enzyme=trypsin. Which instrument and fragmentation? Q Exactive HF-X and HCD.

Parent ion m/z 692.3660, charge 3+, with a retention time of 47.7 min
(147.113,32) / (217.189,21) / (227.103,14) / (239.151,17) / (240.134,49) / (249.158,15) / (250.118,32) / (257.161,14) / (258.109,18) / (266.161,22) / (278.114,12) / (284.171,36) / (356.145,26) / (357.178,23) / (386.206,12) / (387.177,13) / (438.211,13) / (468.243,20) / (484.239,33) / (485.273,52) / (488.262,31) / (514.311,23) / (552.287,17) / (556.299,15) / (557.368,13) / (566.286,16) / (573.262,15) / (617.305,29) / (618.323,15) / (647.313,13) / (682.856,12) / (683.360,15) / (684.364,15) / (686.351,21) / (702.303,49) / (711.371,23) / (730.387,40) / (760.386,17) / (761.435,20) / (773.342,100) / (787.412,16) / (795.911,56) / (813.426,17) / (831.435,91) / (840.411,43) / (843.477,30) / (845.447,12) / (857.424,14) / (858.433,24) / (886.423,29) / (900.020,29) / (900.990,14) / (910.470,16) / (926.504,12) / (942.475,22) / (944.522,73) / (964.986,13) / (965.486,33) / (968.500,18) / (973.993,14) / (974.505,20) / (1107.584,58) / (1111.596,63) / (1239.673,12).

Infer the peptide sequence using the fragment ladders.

A precursor at m/z 692.3660 with charge 3+ means a neutral mass of 2074.076 Da.

y series, read from the C-terminus, starting from water plus a proton (19.018):
y1 147.113: +128.095 = K
y2 284.171: +137.058 = H
y4 488.262: +204.091 = perhaps F + G (order unknown)
y5 617.305: +129.043 = E
y6 730.387: +113.082 = L/I
y7 831.435: +101.048 = T
y8 944.522: +113.087 = L/I
y9 1107.584: +163.062 = Y
From the end of the y ladder to the whole peptide (MH+): 967.50 = an unread stretch

b ladder as read from the N-terminus, with a proton (1.007) as the base:
b2 257.161: +256.154 = perhaps K + Q (order unknown)
b3 386.206: +129.045 = E
b4 485.273: +99.067 = V
b6 711.371: +226.098 = perhaps E + P (order unknown)
b7 840.411: +129.040 = E
b8 968.500: +128.089 = K

Partial sequence: [256.154]EV[226.098]EKYLTLE[204.091]HK. Read L as L or I.

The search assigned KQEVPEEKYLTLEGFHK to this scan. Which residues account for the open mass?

256.154 = KQ (calculated 256.154)
226.098 = PE (calculated 226.095)
204.091 = GF (calculated 204.090)
Its calculated mass is 2074.074 Da, and the precursor gives 2074.076.

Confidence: very strong
Peak labels:
* 831.435 = y7
* 944.522 = y8
* 1107.584 = y9
* 795.911 = y13++
* 485.273 = b4
* 240.134 = b2-NH3
* 840.411 = b7
* 730.387 = y6
* 284.171 = y2
* 965.486 = y16-NH3++
* 484.239 = int(PEEK)
* 147.113 = y1
* 488.262 = y4
* 617.305 = y5
* 356.145 = int(PEE)
* 357.178 = int(QEV)
* 711.371 = b6
* 266.161 = y2-H2O
* 468.243 = b4-NH3
* 968.500 = b8
* 258.109 = int(QE)
* 760.386 = int(PEEKYL)
* 239.151 = b2-H2O
* 813.426 = y7-H2O
* 566.286 = b9++
* 683.360 = y11++ M+1
* 257.161 = b2
* 227.103 = int(PE)
* 973.993 = y16++
* 964.986 = b16++
* 926.504 = y8-H2O
* 386.206 = b3
* 845.447 = y14++
* 682.856 = y11++